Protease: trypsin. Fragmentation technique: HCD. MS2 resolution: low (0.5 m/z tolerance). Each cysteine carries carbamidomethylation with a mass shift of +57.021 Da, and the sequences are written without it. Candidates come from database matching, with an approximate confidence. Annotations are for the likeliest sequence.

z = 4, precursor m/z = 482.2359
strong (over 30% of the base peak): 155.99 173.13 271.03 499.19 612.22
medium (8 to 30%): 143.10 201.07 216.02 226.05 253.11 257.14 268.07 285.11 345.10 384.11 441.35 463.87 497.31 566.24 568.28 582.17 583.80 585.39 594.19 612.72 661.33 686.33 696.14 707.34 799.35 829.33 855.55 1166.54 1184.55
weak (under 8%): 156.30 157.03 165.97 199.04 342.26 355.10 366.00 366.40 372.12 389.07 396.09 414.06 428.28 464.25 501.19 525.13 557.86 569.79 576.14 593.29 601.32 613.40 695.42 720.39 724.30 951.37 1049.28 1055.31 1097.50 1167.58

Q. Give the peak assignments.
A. 155.99 (y1), 173.13 (a2), 201.07 (b2), 253.11 (y2-H2O), 271.03 (y2), 384.11 (y3), 428.28 (y7^2), 441.35 (y11^3), 499.19 (y4), 583.80 (y10-H2O^2), 593.29 (y10^2), 594.19 (y5-H2O or b10^2), 612.22 (y5), 661.33 (y11^2), 724.30 (b6-H2O), 799.35 (y13^2), 829.33 (b7), 1097.50 (y9), 1166.54 (y10-H2O), 1167.58 (y10-H2O M+1), 1184.55 (y10)

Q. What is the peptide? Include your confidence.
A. LSQEFHSLEDKLDLDH
How sure: 99%
Also possible: n/a

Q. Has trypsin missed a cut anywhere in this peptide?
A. 1 altogether: after K11.

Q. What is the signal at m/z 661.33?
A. m/z: 661.33 | Ion: y11^2 | Description: the last 11 residues (HSLEDKLDLDH), charge 2+